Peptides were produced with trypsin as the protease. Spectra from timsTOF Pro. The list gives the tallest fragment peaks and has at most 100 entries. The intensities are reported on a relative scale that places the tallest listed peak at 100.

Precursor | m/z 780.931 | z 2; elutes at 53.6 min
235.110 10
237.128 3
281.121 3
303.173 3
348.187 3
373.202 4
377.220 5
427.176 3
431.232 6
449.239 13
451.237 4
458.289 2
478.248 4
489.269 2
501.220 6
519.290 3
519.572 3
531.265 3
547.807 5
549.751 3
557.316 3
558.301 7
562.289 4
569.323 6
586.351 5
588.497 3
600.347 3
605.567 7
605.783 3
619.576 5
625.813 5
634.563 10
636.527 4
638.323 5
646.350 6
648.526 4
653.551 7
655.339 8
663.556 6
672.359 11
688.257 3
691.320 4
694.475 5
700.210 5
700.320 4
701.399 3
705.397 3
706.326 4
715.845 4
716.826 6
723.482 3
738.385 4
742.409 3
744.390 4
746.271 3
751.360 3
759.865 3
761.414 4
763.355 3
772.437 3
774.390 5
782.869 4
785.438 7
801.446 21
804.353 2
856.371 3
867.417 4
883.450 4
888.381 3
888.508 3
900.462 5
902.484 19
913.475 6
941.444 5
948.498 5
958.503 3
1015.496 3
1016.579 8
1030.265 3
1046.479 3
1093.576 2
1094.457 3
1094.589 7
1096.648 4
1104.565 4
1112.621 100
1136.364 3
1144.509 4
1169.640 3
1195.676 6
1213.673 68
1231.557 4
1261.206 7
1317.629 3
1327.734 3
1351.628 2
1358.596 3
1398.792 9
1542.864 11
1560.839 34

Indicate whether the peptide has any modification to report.
No.

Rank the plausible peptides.
YAITPLTTNQPTIK
Probability correct: 99%

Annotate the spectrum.
mz,ion
1112.621,y10
1213.673,y11
801.446,y7
902.484,y8
449.239,b4
235.110,b2
655.339,internal-PLTTNQ
431.232,b4-H2O
1195.676,y11-H2O
569.323,y5-NH3
547.807,y10-H2O 2+
586.351,y5
348.187,b3
958.503,b9-NH3
742.409,b7-H2O
772.437,prec-NH3 2+
458.289,y4

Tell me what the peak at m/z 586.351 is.
mz=586.351; ion=y5; description=the last 5 residues (QPTIK), charge 1+